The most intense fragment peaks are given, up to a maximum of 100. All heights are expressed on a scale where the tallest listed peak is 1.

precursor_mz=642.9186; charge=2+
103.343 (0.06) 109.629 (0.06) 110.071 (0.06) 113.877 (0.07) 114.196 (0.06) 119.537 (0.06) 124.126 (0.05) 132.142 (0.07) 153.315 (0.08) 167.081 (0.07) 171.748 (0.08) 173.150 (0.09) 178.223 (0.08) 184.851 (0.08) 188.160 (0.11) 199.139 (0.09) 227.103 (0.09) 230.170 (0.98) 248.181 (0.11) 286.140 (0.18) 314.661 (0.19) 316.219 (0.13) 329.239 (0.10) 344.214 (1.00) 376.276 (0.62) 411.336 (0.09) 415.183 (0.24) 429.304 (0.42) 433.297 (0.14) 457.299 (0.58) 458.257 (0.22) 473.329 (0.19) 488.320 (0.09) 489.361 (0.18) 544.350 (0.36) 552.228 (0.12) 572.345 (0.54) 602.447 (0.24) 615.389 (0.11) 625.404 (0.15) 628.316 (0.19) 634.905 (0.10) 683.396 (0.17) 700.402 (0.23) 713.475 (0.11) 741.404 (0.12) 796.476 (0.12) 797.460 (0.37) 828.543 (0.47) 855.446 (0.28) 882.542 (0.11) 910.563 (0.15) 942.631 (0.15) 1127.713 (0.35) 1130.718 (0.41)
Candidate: [TMT6plex]-NIPEILK[TMT6plex] - low, 60%; or [TMT6plex]-NLPELIK[TMT6plex] - very low, 30%
I/L variants: identical fragment masses.
Neutral mass: 1283.823 Da
Assignments (best match): y1 = 376.276 | y2 = 489.361 | y3 = 602.447 | y5 = 828.543 | b1 = 344.214 | b2 = 457.299 | b4 = 683.396 | b5 = 796.476 | y4-H2O = 713.475 | a1 = 316.219 | a2 = 429.304 | cleaved tag = 230.170

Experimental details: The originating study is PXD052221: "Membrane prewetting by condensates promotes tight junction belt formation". The sample under study is from Canis lupus familiaris. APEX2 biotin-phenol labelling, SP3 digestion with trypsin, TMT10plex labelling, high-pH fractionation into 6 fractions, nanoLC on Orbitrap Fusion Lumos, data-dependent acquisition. Recorded for this sample: strain: MDCK-II. The digesting enzyme was trypsin. Run on Orbitrap Fusion Lumos.